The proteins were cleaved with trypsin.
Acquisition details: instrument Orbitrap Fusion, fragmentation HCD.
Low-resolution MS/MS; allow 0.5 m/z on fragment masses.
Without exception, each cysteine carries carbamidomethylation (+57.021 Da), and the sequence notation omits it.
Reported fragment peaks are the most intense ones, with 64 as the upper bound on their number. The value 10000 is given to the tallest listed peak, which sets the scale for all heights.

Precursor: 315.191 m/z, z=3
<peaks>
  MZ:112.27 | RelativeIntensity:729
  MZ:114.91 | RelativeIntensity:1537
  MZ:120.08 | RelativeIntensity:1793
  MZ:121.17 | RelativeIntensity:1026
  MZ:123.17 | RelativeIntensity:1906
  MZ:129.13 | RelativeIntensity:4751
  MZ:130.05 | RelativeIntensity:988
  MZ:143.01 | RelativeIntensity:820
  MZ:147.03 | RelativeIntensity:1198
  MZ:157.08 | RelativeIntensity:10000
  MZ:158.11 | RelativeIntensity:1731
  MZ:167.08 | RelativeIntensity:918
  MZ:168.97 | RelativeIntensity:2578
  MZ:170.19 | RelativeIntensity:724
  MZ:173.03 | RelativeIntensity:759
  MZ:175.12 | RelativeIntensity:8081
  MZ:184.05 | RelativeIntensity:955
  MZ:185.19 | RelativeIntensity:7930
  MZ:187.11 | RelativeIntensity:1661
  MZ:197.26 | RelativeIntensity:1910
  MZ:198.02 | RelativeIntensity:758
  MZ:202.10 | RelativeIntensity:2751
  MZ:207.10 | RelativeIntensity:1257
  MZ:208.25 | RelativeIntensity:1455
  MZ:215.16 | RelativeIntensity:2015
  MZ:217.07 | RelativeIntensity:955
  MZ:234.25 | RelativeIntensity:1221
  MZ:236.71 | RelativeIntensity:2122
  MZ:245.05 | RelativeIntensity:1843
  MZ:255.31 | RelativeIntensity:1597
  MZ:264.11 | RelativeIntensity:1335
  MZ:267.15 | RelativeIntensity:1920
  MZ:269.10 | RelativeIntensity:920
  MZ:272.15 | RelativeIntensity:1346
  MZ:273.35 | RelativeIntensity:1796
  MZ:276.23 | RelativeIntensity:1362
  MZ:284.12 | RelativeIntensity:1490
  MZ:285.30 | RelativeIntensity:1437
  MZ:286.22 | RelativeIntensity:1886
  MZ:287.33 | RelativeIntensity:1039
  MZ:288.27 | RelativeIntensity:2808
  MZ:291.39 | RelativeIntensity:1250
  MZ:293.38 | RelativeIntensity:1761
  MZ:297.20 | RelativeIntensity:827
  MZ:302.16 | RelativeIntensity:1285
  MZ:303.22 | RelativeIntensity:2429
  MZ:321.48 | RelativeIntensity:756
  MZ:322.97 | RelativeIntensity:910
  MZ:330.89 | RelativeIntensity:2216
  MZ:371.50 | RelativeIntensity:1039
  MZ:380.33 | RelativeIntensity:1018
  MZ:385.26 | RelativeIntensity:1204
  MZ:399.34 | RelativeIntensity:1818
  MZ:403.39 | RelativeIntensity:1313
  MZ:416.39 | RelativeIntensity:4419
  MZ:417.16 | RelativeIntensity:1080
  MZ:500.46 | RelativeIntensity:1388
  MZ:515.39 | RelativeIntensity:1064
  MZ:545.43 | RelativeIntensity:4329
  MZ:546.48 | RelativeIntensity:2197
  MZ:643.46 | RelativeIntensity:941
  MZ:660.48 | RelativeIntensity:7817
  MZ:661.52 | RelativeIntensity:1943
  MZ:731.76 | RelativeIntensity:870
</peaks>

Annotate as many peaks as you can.
175.12: y1; 303.22: y2; 416.39: y3; 545.43: y4; 273.35: y4^2; 660.48: y5; 330.89: y5^2; 380.33: y6^2; 185.19: b2; 399.34: b4; 321.48: b6^2; 385.26: b7^2; 157.08: a2 or y1-H2O; 661.52: y5 13C

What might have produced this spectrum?
ALVDELKR [secure, 99%]

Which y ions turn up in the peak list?
y1, y2, y3, y4, y5 and y6.